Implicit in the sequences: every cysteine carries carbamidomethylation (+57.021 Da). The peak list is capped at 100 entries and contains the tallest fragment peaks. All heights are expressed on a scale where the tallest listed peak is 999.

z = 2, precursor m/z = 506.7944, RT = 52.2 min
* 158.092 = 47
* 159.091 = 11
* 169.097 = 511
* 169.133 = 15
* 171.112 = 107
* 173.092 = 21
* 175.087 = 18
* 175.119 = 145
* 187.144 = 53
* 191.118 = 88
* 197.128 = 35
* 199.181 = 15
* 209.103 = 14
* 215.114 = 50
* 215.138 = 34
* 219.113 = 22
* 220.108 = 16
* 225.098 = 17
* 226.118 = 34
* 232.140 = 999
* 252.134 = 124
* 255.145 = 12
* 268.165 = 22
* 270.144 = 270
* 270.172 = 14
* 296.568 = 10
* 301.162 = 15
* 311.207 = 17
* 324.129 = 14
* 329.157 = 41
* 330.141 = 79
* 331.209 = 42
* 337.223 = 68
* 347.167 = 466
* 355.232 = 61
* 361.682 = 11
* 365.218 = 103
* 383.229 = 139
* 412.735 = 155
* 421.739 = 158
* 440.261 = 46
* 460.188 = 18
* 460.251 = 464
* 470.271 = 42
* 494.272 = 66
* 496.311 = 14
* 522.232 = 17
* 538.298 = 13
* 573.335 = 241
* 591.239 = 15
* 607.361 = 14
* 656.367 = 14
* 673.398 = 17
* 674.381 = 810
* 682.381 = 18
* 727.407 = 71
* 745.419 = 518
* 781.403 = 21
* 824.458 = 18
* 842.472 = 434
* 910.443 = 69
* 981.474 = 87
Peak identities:
- 158.092: y1-NH3
- 169.097: int PA
- 169.133: int VP-CO
- 171.112: b2
- 173.092: int AT
- 175.119: y1
- 187.144: int TI-CO
- 197.128: int VP
- 215.114: y2-NH3
- 215.138: int TI
- 232.140: y2
- 252.134: int PAT-H2O
- 268.165: b3
- 270.144: int PAT
- 329.157: y3-H2O
- 330.141: y3-NH3
- 347.167: y3
- 383.229: int PATI
- 412.735: y8-H2O 2+
- 421.739: y8 2+
- 460.251: y4
- 496.311: int PATII
- 573.335: y5
- 656.367: y6-H2O
- 674.381: y6
- 727.407: y7-H2O
- 745.419: y7
- 824.458: y8-H2O
- 842.472: y8
Top hit: AVPATIIDGR (prob. 0.99)
Chemical formula: C44H77N13O14 | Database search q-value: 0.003 | Observed mass: 1011.574 Da | Order taken from the database: A1-V2

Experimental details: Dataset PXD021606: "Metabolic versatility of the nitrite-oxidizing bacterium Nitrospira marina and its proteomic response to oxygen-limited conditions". Species sampled: Nitrospira marina Nb-295. Recorded for this sample: strain: Nb-295; material: cells. The proteins underwent trypsin digestion. Data acquired on Q Exactive.